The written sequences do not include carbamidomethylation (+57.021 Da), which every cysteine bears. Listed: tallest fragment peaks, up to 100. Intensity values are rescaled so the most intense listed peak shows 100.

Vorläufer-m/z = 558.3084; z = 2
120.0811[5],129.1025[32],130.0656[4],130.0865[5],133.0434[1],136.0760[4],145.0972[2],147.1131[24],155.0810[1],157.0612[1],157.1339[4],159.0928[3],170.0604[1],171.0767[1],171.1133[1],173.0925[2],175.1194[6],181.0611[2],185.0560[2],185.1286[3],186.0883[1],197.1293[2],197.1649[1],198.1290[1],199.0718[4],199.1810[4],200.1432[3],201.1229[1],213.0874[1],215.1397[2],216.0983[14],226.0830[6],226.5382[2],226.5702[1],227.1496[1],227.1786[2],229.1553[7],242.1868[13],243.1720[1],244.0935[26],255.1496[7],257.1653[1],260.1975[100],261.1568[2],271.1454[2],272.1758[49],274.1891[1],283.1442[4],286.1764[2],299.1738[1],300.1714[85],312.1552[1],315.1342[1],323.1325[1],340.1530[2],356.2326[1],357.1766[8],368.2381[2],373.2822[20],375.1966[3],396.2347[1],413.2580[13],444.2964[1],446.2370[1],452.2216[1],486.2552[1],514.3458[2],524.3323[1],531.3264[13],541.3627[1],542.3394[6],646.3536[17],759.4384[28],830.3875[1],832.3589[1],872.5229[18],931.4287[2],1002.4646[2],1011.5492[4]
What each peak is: 175.1194 y1, 216.0983 a2, 226.0830 b2-H2O, 244.0935 b2, 274.1891 y2, 340.1530 b3-NH3, 356.2326 y3-NH3, 357.1766 b3, 444.2964 y4, 531.3264 y5, 646.3536 y6, 759.4384 y7, 872.5229 y8
Best match: NEIIDSAVVR
Estimated confidence: 99%
Close rivals: none found
PTMs: none
Formula: C47H82N14O17
Calculated mass: 1114.5982 Da
Mass error: +3.6 ppm
Matched intensity: 23%
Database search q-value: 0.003
Protein match: Flagellin (Ferpe_1849, H9UEF6)
Position in protein: 239-248
Organism: Fervidobacterium pennivorans

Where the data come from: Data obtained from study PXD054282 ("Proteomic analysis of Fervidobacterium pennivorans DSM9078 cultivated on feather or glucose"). The sample was prepared from Fervidobacterium pennivorans DSM 9078. The sample: strain: DSM 9078; genome: CP003260. Protease for the digest: trypsin. Measured on Orbitrap Exploris 480.